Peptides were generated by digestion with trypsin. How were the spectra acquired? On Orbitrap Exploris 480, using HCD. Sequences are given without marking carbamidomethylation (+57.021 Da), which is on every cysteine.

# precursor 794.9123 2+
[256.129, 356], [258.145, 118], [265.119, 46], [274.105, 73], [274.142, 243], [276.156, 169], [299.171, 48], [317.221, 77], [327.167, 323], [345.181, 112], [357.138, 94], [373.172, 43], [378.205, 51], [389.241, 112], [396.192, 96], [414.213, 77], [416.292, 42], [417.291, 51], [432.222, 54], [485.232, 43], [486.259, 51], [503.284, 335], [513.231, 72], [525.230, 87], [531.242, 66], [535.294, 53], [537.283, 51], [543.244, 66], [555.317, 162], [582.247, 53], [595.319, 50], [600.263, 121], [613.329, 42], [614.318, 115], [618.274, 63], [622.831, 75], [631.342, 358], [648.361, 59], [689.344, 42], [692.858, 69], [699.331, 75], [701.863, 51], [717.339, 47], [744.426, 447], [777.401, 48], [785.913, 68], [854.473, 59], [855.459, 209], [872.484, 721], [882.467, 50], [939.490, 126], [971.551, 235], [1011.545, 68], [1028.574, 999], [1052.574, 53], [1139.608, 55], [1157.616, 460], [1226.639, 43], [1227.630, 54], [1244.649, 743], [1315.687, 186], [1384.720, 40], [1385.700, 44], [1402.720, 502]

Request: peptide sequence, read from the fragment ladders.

Precursor m/z 794.9123, charge 2+, neutral mass 1587.810 Da.

The y series goes from the C-terminus, and its starting value is water plus a proton (19.018):
y2 276.156: +257.138 = a gap that could be E + K, or R + T
y3 389.241: +113.085 = L/I
y4 503.284: +114.043 = N
y5 631.342: +128.058 = Q
y6 744.426: +113.084 = L/I
y7 872.484: +128.058 = Q
y8 971.551: +99.067 = V
y9 1028.574: +57.023 = G
y10 1157.616: +129.042 = E
y11 1244.649: +87.033 = S
y12 1315.687: +71.038 = A
y13 1402.720: +87.033 = S
The whole peptide (MH+) lies 186.10 above the last y ion, matching a gap that could be W, or S + V

b ladder from the N-terminus, baseline proton = 1.007:
b? 274.142: +273.135 = a gap (residues unknown)
b? 345.181: +71.039 = A
b? 618.274: +273.093 = a gap that could be S + W
b? 717.339: +99.065 = V

What the steps support is [186.10 Da]SASEGVQLQNL[257.138 Da]; they leave the rest open. Each L may be isoleucine.

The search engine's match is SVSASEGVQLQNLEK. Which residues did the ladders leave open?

SV accounts for the 186.10 gap (calc. 186.100).
EK accounts for the 257.138 gap (calc. 257.138).
Peptide mass: 1587.810 Da (calculated).

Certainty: very high, 99%
Ion assignments:
y9	1028.574
y11	1244.649
y7	872.484
y13	1402.720
y10	1157.616
y6	744.426
y5	631.342
b3-H2O	256.129
y4	503.284
b4-H2O	327.167
b3	274.142
y8	971.551
y7-NH3	855.459
y12	1315.687
y2	276.156
b7-H2O	600.263
y2-H2O	258.145
y5-NH3	614.318
b4	345.181
y3	389.241
y11^2	622.831
b8-H2O	699.331
internal-SEG	274.105
y13-H2O^2	692.858
precursor-H2O^2	785.913
y9-NH3	1011.545
b6-H2O	543.244
b7	618.274
y7-H2O	854.473
y10-H2O	1139.608
y11-NH3	1227.630
y13^2	701.863
y4-NH3	486.259
b8	717.339
y13-NH3	1385.700
internal-SEGV	373.172
y11-H2O	1226.639
y5-H2O	613.329
a8	689.344
y13-H2O	1384.720